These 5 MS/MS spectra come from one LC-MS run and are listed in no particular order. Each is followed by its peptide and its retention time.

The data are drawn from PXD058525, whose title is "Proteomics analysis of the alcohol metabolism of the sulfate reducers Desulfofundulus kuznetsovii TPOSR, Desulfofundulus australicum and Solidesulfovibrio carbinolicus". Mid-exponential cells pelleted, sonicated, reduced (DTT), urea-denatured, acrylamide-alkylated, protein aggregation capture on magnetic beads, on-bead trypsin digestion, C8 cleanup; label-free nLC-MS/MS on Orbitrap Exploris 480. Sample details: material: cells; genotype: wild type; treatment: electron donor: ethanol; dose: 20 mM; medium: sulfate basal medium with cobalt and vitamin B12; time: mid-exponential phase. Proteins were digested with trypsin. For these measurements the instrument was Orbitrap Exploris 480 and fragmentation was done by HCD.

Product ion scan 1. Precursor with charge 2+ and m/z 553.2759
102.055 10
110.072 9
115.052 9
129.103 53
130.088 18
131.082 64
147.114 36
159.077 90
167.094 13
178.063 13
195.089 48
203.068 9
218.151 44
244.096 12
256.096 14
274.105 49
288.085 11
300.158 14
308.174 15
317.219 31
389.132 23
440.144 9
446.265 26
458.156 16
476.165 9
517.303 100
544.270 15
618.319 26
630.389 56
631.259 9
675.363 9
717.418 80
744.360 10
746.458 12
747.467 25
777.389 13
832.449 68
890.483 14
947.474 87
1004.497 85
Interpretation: TGDDSIAEVAK
Probability: 0.99
Labelled peaks: 102.055 is immonium E, 129.103 is y1-18, 130.088 is y1-17, 131.082 is a2, 147.114 is y1, 159.077 is b2, 203.068 is internal DS, 218.151 is y2, 256.096 is b3-18, 274.105 is b3, 288.085 is internal GDD, 300.158 is internal AEV, 317.219 is y3, 389.132 is b4, 446.265 is y4, 458.156 is b5-18, 476.165 is b5, 517.303 is y5, 544.270 is p-18^2, 630.389 is y6, 717.418 is y7, 832.449 is y8, 947.474 is y9, 1004.497 is y10
tR = 14.0 min

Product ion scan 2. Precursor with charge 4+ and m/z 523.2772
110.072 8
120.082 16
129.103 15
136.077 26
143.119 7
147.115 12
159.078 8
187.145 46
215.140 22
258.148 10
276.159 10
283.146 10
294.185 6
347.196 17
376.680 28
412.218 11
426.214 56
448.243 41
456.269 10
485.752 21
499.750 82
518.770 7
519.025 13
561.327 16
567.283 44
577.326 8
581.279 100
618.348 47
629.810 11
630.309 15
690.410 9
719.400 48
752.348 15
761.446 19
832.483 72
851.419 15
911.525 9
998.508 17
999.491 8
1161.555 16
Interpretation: GATHFTHVFYPLTGLTAEK
Probability: 0.99
Labelled peaks: 110.072 is immonium H, 120.082 is immonium F, 129.103 is y1-18, 136.077 is immonium Y, 147.115 is y1, 159.078 is internal TG, 187.145 is internal LT-28, 215.140 is internal LT, 258.148 is y2-18, 276.159 is y2, 347.196 is y3, 376.680 is b7^2, 426.214 is b8^2, 448.243 is y4, 456.269 is y9-18^2, 499.750 is b9^2, 518.770 is p-18^4, 519.025 is p-17^4, 561.327 is y5, 581.279 is b10^2, 618.348 is y6, 629.810 is b11^2, 630.309 is b11^2+i, 719.400 is y7, 752.348 is b7, 832.483 is y8, 851.419 is b8, 911.525 is y9-18, 1161.555 is b10
tR = 28.1 min

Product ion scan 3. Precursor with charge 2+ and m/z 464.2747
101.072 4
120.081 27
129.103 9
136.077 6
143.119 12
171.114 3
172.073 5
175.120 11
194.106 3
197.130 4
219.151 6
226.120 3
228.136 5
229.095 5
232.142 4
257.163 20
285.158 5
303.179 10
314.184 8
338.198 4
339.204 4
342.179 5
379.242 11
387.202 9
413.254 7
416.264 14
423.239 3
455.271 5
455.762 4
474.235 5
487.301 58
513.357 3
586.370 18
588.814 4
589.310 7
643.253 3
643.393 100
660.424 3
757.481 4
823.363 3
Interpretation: GGGLGVALAGR
Probability: 0.99
Labelled peaks: 143.119 is internal GL-28, 171.114 is internal GL, 172.073 is b3, 175.120 is y1, 228.136 is internal GGL, 232.142 is y2, 257.163 is a4, 285.158 is b4, 303.179 is y3, 314.184 is a5, 342.179 is b5, 416.264 is y4, 423.239 is b6-18, 455.271 is p-18^2, 455.762 is p-17^2, 487.301 is y5, 586.370 is y6, 643.393 is y7
tR = 20.0 min

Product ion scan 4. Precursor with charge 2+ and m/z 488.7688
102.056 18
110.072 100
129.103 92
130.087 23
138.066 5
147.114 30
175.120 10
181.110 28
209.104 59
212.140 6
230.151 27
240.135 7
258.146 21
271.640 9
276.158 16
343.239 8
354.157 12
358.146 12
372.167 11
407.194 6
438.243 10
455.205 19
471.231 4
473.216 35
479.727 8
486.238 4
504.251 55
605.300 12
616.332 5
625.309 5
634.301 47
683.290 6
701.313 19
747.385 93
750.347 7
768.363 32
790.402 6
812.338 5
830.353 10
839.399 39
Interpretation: TKIEAMQR
Probability: 0.95
Labelled peaks: 102.056 is immonium E, 175.120 is y1, 212.140 is b2-18, 230.151 is b2, 343.239 is b3, 438.243 is y7^2, 634.301 is y5, 747.385 is y6
Probably co-isolated: HAYTPMEK/2 at m/z 488.73, with 147.114 is y1, 209.104 is b2, 276.158 is y2, 372.167 is b3, 473.216 is b4, 504.251 is y4, 605.300 is y5, 701.313 is b6, 768.363 is y6, 830.353 is b7, 839.399 is y7
tR = 7.5 min

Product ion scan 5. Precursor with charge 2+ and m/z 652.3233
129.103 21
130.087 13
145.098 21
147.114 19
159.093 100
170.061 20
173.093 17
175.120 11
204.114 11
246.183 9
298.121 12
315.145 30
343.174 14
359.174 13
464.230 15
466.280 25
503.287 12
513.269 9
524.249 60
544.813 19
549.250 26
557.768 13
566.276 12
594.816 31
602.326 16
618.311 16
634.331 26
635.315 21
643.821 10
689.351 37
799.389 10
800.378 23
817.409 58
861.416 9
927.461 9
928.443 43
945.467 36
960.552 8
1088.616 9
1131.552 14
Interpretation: TAWQQADEQVK
Probability: 0.99
Labelled peaks: 129.103 is y1-18, 130.087 is y1-17, 145.098 is a2, 147.114 is y1, 159.093 is immonium W, 173.093 is b2, 246.183 is y2, 315.145 is internal WQ, 359.174 is b3, 464.230 is y8-18^2, 503.287 is y4, 557.768 is y9-17^2, 566.276 is y9^2, 618.311 is y5, 689.351 is y6, 799.389 is y7-18, 800.378 is y7-17, 817.409 is y7, 927.461 is y8-18, 928.443 is y8-17, 945.467 is y8, 1131.552 is y9
tR = 15.8 min